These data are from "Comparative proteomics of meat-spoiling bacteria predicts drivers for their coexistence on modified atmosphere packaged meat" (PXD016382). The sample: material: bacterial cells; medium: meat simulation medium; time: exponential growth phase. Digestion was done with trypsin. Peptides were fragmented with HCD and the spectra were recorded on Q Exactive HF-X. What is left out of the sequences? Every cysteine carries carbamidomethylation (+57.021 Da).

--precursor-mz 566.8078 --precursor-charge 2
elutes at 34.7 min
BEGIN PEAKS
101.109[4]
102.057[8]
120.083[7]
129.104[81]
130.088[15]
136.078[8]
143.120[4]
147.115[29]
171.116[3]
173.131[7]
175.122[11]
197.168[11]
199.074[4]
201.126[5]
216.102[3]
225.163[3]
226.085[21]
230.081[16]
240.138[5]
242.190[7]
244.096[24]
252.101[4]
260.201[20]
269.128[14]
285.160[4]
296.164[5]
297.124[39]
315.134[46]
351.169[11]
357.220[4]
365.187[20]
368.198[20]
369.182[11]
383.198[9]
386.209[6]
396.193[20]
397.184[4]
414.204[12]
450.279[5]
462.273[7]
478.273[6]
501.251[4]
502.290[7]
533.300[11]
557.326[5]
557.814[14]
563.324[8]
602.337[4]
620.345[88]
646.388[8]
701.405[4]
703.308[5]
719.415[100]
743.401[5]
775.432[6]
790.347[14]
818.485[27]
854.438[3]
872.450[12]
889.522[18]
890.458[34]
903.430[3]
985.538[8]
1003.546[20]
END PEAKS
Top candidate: ENAVVGTSSLR
Match confidence: 0.99
Mods: none | Mass error: +11.2 ppm | Intensity explained: 50% | Source protein: Porphobilinogen deaminase (hemC, A0A1D2LKC4) | Neutral mass: 1131.601 Da | Order not shown by the fragments: S8-L10
Peak labels: 719.42 [y7+]; 620.35 [y6+]; 315.13 [b3+]; 297.12 [b3-H2O+]; 818.49 [y8+]; 244.10 [b2+]; 226.09 [b2-H2O+]; 396.19 [b4-H2O+]; 889.52 [y9+]; 414.20 [b4+]; 175.12 [y1+]; 563.32 [y5+]; 102.06 [a1+]; 173.13 [internal SL-CO]; 462.27 [y4+]; 502.29 [y10++]; 386.21 [a4+]; 201.13 [internal SL]; 143.12 [internal AV-CO]; 285.16 [internal NAV]; 357.22 [internal VVGT]; 602.34 [y6-H2O+]; 701.41 [y7-H2O+]; 171.12 [internal AV]; 216.10 [a2+]